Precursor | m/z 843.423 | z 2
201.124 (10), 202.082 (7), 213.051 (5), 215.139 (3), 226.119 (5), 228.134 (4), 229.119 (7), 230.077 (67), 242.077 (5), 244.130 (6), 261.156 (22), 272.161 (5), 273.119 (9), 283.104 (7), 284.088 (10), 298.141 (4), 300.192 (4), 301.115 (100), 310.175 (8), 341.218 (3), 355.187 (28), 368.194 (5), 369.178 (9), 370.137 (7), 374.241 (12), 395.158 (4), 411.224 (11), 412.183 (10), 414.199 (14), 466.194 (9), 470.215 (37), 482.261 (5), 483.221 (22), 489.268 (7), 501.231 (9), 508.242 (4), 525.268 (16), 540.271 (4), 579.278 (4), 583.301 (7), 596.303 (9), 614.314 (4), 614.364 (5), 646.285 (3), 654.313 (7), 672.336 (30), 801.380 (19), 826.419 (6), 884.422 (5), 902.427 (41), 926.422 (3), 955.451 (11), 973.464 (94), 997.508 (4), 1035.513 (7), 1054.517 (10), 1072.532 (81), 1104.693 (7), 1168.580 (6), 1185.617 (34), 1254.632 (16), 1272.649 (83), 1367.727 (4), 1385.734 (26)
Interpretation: NDALSLVATEFNTYK
Confidence in the match: 99%
Monoisotopic mass: 1684.8308 Da | Organism: Saccharomyces cerevisiae | Measured neutral mass: 1684.831 Da | Order not shown by the fragments: N1-D2, Y14-K15
Identified fragments: internal LS at 201.12, a2 at 202.08, b2-NH3 at 213.05, b2 at 230.08, internal ALS at 272.16, a3 at 273.12, b3-H2O at 283.10, b3-NH3 at 284.09, internal SLV at 300.19, b3 at 301.12, y2 at 310.18, y3 at 411.22, b4 at 414.20, b5-H2O at 483.22, b5 at 501.23, y4-NH3 at 508.24, y4 at 525.27, b6-H2O at 596.30, b6 at 614.31, y5 at 672.34, y6 at 801.38, y7-H2O at 884.42, y7 at 902.43, y8-H2O at 955.45, y8 at 973.46, y9-H2O at 1054.52, y9 at 1072.53, y10-NH3 at 1168.58, y10 at 1185.62, y11-H2O at 1254.63, y11 at 1272.65, y12-H2O at 1367.73, y12 at 1385.73

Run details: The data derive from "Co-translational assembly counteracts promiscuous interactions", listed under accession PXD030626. The origin of the sample is Saccharomyces cerevisiae. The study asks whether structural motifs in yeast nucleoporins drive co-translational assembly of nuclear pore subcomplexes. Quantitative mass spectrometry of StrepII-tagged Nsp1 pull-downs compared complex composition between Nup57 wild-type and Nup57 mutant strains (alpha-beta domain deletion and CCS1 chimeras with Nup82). Sample details: material: affinity pull-down eluate. Digested with trypsin. For these measurements the instrument was Orbitrap Fusion Lumos. Processing: isotope clusters collapsed and converted to charge 1; other peaks left as measured.